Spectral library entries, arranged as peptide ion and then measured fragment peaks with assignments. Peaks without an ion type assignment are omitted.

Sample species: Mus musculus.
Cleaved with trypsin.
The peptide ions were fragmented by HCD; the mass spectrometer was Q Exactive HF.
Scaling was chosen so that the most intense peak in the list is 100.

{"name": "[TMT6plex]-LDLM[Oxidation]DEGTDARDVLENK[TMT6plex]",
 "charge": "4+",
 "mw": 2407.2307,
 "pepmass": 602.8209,
 "peaks": [[230.170, 71, "cleaved tag"], [343.254, 13, "b1"], [376.275, 20, "y1"], [458.281, 100, "b2"], [490.319, 28, "y2"], [543.370, 7, "a3"], [571.365, 19, "b3"], [587.343, 9, "y8(2+)"], [619.361, 21, "y3"], [723.891, 7, "y11(2+)"], [732.445, 12, "y4"], [769.429, 14, "b5-CH4SO"]]}
Est. probability: 0.90

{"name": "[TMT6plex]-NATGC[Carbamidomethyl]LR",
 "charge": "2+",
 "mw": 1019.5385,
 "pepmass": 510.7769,
 "peaks": [[133.043, 35, "immonium C(cam)"], [158.092, 43, "y1-NH3"], [175.119, 100, "y1"], [218.060, 15, "GC[Carbamidomethyl] internal"], [230.170, 63, "cleaved tag"], [271.176, 26, "y2-NH3"], [288.203, 12, "y2"], [316.218, 14, "a1"], [319.107, 13, "TGC[Carbamidomethyl] internal"], [344.213, 39, "b1"], [387.255, 12, "a2"], [415.250, 33, "b2"], [431.207, 12, "y3-NH3"], [488.228, 8, "y4-NH3"], [505.255, 12, "y4"], [516.298, 36, "b3"], [555.308, 7, "b4-H2O"], [573.320, 51, "b4"], [589.276, 7, "y5-NH3"], [606.302, 11, "y5"], [677.340, 21, "y6"], [705.356, 48, "a5"], [733.350, 40, "b5"]]}
Est. probability: 0.99

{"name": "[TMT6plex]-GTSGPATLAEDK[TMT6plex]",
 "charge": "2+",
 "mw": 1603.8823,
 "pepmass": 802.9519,
 "peaks": [[230.170, 100, "cleaved tag"], [259.197, 6, "a1"], [287.191, 13, "b1"], [360.244, 9, "a2"], [376.275, 61, "y1"], [388.239, 14, "b2"], [447.277, 10, "a3"], [475.271, 16, "b3"], [491.302, 14, "y2"], [504.298, 7, "a4"], [532.293, 21, "b4"], [620.346, 11, "y3"], [672.388, 13, "a6"], [691.382, 15, "y4"], [700.383, 13, "b6"], [783.419, 6, "b7-H2O"], [886.519, 6, "a8"], [905.513, 9, "y6"], [914.516, 13, "b8"], [985.554, 8, "b9"], [1073.602, 6, "y8"], [1114.595, 4, "b10"], [1130.624, 4, "y9"], [1217.655, 4, "y10"], [1229.621, 9, "b11"]]}
Est. probability: 0.99